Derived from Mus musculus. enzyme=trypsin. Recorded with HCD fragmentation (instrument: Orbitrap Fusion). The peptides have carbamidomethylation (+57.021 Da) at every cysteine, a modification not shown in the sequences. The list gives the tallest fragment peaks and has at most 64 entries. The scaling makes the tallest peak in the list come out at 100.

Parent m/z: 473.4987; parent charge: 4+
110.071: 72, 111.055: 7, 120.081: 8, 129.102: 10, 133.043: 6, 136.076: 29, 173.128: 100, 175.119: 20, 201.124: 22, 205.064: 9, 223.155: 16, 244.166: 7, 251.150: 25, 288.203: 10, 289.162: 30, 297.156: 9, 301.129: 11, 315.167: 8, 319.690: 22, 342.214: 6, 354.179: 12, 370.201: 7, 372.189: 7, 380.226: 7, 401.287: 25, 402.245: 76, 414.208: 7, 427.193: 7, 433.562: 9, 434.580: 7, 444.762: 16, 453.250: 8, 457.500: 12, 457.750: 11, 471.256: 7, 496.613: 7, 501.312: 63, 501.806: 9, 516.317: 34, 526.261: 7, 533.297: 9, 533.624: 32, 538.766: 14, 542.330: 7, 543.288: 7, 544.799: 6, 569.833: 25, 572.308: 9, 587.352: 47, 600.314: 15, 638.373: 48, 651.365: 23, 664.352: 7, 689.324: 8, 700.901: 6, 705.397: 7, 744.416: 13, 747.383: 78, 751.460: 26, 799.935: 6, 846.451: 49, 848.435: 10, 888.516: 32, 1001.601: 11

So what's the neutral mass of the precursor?
1889.966 Da, calculated as (m/z − 1.00728) × 4.

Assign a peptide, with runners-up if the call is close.
M(+15.99)GAQSVYHLHIHVLGGR (very high, 99%)

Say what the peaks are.
175.119	y(1)
289.162	y(3)
402.245	y(4)
501.312	y(5)
638.373	y(6)
319.690	y(6)^2
751.460	y(7)
888.516	y(8)
444.762	y(8)^2
1001.601	y(9)
569.833	y(10)^2
380.226	y(10)^3
651.365	y(11)^2
434.580	y(11)^3
700.901	y(12)^2
744.416	y(13)^2
496.613	y(13)^3
205.064	b(2)
799.935	y(14)-17^2
427.193	b(5)-64
526.261	b(6)-64
689.324	b(7)-64
457.500	precursor-64^4
223.155	int(HL-28)
251.150	int(HL)
297.156	int(QSV-18)
301.129	int(YH)
315.167	int(QSV)
110.071	immonium H
136.076	immonium Y
457.750	precursor-64^4 M+1

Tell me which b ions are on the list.
b2.